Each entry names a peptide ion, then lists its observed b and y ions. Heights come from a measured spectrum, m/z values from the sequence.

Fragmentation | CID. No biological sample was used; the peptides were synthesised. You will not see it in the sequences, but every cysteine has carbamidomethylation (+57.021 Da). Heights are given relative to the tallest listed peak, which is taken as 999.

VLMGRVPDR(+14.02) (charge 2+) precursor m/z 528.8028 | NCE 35
mz=189.135, relInt=410, ann=y1
mz=213.160, relInt=50, ann=b2
mz=304.162, relInt=50, ann=y2
mz=328.696, relInt=40, ann=y5 2+
mz=344.200, relInt=50, ann=b3
mz=357.206, relInt=30, ann=y6 2+
mz=377.226, relInt=10, ann=b7 2+
mz=401.222, relInt=110, ann=b4
mz=422.727, relInt=110, ann=y7 2+
mz=434.739, relInt=20, ann=b8 2+
mz=479.269, relInt=70, ann=y8 2+
mz=500.283, relInt=300, ann=y4
mz=557.323, relInt=110, ann=b5
mz=656.391, relInt=70, ann=b6
mz=713.405, relInt=20, ann=y6
mz=753.444, relInt=10, ann=b7
mz=844.446, relInt=10, ann=y7
mz=868.471, relInt=999, ann=b8

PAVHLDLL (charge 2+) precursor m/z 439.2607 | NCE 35
mz=132.102, relInt=50, ann=y1
mz=169.097, relInt=30, ann=b2
mz=245.186, relInt=160, ann=y2
mz=268.166, relInt=50, ann=b3
mz=317.171, relInt=749, ann=b6 2+
mz=355.216, relInt=110, ann=y6 2+
mz=360.213, relInt=529, ann=y3
mz=373.713, relInt=999, ann=b7 2+
mz=390.734, relInt=80, ann=y7 2+
mz=405.224, relInt=240, ann=b4
mz=473.297, relInt=50, ann=y4
mz=518.309, relInt=240, ann=b5
mz=610.356, relInt=40, ann=y5
mz=633.336, relInt=569, ann=b6
mz=709.424, relInt=90, ann=y6
mz=746.420, relInt=579, ann=b7
mz=780.461, relInt=60, ann=y7

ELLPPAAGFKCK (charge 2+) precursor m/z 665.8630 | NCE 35
mz=243.134, relInt=70, ann=b2
mz=307.143, relInt=20, ann=y2
mz=356.218, relInt=30, ann=b3
mz=435.238, relInt=10, ann=y3
mz=439.731, relInt=30, ann=y8 2+
mz=488.258, relInt=999, ann=y9 2+
mz=544.800, relInt=130, ann=y10 2+
mz=592.810, relInt=20, ann=b11 2+
mz=601.342, relInt=60, ann=y11 2+
mz=621.361, relInt=20, ann=b6
mz=639.328, relInt=40, ann=y5
mz=692.398, relInt=20, ann=b7
mz=710.365, relInt=30, ann=y6
mz=781.403, relInt=20, ann=y7
mz=878.455, relInt=90, ann=y8
mz=975.508, relInt=539, ann=y9
mz=1088.592, relInt=30, ann=y10
mz=1184.613, relInt=20, ann=b11
mz=1201.676, relInt=20, ann=y11

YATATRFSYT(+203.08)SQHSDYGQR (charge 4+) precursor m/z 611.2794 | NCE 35
mz=235.108, relInt=525, ann=b2
mz=332.674, relInt=34, ann=b6 2+
mz=336.155, relInt=85, ann=b3
mz=360.199, relInt=17, ann=y3
mz=407.193, relInt=34, ann=b4
mz=431.694, relInt=51, ann=y7 2+
mz=449.725, relInt=51, ann=b8 2+
mz=508.240, relInt=17, ann=b5
mz=523.262, relInt=220, ann=y4
mz=539.239, relInt=34, ann=y9 2+
mz=544.569, relInt=34, ann=y12 3+
mz=573.265, relInt=17, ann=b13 3+
mz=602.276, relInt=779, ann=b14 3+
mz=638.289, relInt=34, ann=y5
mz=640.618, relInt=17, ann=b15 3+
mz=645.626, relInt=119, ann=y14 3+
mz=691.303, relInt=102, ann=y10 2+
mz=702.987, relInt=999, ann=y16 3+
mz=725.321, relInt=85, ann=y6
mz=726.836, relInt=68, ann=b11 2+
mz=760.349, relInt=610, ann=y18 3+
mz=772.834, relInt=68, ann=y11 2+
mz=816.350, relInt=68, ann=y12 2+
mz=859.394, relInt=220, ann=b13 2+
mz=862.380, relInt=17, ann=y7
mz=889.884, relInt=68, ann=y13 2+